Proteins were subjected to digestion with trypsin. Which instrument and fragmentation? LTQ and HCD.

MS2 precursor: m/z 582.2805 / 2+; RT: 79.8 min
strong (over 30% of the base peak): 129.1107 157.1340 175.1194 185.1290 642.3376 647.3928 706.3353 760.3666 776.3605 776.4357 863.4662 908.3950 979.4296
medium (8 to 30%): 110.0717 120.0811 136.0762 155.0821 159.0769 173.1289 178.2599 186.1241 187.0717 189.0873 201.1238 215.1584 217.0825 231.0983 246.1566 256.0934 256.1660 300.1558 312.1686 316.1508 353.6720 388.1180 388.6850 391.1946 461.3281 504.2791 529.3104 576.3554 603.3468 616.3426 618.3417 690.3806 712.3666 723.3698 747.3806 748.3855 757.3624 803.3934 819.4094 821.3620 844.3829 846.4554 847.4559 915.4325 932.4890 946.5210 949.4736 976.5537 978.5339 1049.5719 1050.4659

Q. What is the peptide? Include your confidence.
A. LAASDPTM[+15.9949]WR
Confidence in the match: 98%

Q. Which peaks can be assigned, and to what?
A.
706.3353 y5
185.1290 b2
157.1340 a2
979.4296 y8
175.1194 y1
642.3376 y5-CH4SO
908.3950 y7
915.4325 y8-CH4SO
353.6720 y5 2+
821.3620 y6
1050.4659 y9
256.1660 b3
757.3624 y6-CH4SO

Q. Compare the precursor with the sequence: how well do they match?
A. Referenced to the computed m/z of 582.2793, the error is +2.0 ppm.